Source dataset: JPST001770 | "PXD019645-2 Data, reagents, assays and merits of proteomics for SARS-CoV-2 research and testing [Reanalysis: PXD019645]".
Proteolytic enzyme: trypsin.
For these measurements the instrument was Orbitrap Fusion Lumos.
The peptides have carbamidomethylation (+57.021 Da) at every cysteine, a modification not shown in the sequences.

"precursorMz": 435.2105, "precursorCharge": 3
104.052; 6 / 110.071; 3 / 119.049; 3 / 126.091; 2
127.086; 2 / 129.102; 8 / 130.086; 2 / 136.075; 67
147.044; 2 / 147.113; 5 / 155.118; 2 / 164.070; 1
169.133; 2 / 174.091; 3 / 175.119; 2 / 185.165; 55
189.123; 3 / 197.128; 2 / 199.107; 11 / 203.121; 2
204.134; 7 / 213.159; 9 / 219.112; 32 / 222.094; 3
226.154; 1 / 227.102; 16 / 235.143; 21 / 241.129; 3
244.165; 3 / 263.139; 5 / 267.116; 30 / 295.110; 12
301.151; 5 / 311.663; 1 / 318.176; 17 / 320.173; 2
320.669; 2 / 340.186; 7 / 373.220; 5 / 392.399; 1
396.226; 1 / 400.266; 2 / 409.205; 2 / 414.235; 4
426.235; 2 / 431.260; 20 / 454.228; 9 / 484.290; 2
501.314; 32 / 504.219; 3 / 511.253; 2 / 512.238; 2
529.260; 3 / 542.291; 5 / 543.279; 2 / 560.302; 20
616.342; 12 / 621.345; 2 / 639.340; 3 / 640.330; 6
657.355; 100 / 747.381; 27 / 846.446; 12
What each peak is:
* 147.113 = y1+
* 244.165 = y2+
* 400.266 = y3+
* 501.314 = y4+
* 616.342 = y5+
* 747.381 = y6+
* 846.446 = y7+
* 295.110 = b2+
* 129.102 = y1-H2O+
* 130.086 = y1-NH3+
* 226.154 = y2-H2O+
* 484.290 = y4-NH3+
* 267.116 = a2+
* 504.219 = MDTR internal
* 104.052 = immonium M
* 136.075 = immonium Y
Top candidate: YMYVMDTRPK 99%
PTMs: none
Monoisotopic mass: 1302.6101 Da
Error: -0.3 ppm
Share of listed intensity explained: 36%
Bonds covered: 8 of 9
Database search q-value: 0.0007
Residues whose order the peaks leave open: Y1-M2